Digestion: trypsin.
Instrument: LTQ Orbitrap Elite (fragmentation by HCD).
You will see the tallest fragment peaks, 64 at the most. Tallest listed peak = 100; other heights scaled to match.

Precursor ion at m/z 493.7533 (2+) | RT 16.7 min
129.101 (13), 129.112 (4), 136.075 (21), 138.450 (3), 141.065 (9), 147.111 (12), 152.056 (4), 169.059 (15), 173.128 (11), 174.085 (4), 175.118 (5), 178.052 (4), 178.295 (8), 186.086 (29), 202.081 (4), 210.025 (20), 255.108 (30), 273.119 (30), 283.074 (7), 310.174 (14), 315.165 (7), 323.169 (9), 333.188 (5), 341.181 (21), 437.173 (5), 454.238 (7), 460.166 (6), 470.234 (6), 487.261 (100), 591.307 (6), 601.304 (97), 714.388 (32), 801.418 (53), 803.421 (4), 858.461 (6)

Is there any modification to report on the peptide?
No.

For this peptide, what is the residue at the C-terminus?
R, arginine.

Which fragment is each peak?
| m/z | ion |
|---|---|
| 175.12 | y1 |
| 333.19 | y3 |
| 487.26 | y5 |
| 601.30 | y6 |
| 714.39 | y7 |
| 801.42 | y8 |
| 186.09 | b2 |
| 273.12 | b3 |
| 470.23 | y5-NH3 |
| 169.06 | b2-NH3 |
| 255.11 | b3-H2O |
| 174.09 | int NS-CO |
| 202.08 | int NS |
| 315.17 | int NSI |
| 129.11 | imm(R) |

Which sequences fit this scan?
ANSINPGGTR
Posterior probability: 99%
Also possible: none in contention

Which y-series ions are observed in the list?
y1, y3, y5, y6, y7 and y8.

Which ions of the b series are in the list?
b2 and b3.

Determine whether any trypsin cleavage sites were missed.
None present.